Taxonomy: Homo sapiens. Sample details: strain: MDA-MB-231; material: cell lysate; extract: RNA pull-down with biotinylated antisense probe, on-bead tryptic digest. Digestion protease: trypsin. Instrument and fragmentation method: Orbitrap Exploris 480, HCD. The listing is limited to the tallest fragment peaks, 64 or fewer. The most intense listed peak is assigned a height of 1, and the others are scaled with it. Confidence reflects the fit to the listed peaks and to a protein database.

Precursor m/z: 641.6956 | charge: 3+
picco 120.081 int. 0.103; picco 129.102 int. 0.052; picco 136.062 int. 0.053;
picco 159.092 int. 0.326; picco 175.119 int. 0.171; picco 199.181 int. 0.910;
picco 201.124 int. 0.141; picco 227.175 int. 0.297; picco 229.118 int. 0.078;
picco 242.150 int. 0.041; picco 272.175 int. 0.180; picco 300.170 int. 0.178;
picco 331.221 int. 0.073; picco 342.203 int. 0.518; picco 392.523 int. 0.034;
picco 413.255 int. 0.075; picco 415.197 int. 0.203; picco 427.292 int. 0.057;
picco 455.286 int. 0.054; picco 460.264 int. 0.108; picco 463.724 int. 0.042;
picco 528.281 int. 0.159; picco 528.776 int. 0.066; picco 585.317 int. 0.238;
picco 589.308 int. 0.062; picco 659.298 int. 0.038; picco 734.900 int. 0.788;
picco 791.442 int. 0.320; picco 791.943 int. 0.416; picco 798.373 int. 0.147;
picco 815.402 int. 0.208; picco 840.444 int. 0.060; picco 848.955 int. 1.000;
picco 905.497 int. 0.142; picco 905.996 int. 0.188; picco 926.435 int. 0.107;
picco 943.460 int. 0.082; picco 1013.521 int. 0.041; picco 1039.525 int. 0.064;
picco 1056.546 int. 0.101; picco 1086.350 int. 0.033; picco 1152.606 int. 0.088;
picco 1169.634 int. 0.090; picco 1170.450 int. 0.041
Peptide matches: {"IIDIWILLQPEEERR": "high, 99%"}
Elemental formula: C88H143N23O25 | Monoisotopic mass: 1922.0625 Da | Backbone bonds with an ion: 12 of 14 | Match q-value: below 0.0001 | Protein's organism: Homo sapiens | Order taken from the database: W5-I6, P10-E11
Marked peaks: 159.092 (imm. W), 175.119 (y1), 199.181 (a2), 201.124 (internal ID-CO), 227.175 (b2), 229.118 (internal ID), 242.150 (internal LQ), 272.175 (internal IW-CO), 300.170 (internal IW), 331.221 (y2), 342.203 (b3), 413.255 (internal IWI), 415.197 (internal DIW), 427.292 (a4), 455.286 (b4), 460.264 (y3), 463.724 (y7-NH3^2), 528.281 (internal IDIW), 528.776 (y8^2), 585.317 (y9^2), 589.308 (y4), 734.900 (y11^2), 791.442 (y12^2), 791.943 (y12^2 13C), 798.373 (y6-NH3), 815.402 (y6), 840.444 (y13-NH3^2), 848.955 (y13^2), 905.497 (y14^2), 905.996 (y14^2 13C), 926.435 (y7-NH3), 943.460 (y7), 1039.525 (y8-NH3), 1056.546 (y8), 1152.606 (y9-NH3), 1169.634 (y9)